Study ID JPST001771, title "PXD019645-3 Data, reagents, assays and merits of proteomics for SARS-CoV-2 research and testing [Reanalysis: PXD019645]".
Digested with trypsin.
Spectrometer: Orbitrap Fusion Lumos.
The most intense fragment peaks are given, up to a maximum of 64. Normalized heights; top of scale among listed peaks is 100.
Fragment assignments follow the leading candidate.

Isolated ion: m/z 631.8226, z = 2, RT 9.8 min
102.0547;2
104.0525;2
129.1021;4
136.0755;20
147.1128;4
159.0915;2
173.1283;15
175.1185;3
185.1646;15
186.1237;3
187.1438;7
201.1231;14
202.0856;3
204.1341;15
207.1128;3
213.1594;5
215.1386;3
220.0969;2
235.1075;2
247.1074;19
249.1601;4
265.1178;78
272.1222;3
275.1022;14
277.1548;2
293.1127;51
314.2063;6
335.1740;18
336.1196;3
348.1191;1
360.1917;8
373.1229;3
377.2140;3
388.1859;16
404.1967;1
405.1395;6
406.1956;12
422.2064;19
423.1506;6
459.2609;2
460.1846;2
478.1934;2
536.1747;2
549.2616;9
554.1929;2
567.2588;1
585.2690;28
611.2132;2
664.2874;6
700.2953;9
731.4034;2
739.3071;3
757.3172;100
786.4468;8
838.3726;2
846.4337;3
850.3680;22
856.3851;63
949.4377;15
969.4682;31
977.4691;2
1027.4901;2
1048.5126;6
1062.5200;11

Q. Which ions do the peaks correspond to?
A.
  175.1185 y1 +R
  377.2140 y3 +TT
  549.2616 y5 +GD
  664.2874 y6 +D
  850.3680 y7 +W
  949.4377 y8 +V
  1062.5200 y9 +I
  201.1231 b2 +TV
  314.2063 b3 +I
  360.1917 y3-NH3
  969.4682 b9-H2O
  173.1283 a2
  159.0915 Imm-W

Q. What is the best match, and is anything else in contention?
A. TVIVWDGDTTR (99%)

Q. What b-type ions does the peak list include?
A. b2 and b3.

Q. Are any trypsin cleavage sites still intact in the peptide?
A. No missed sites.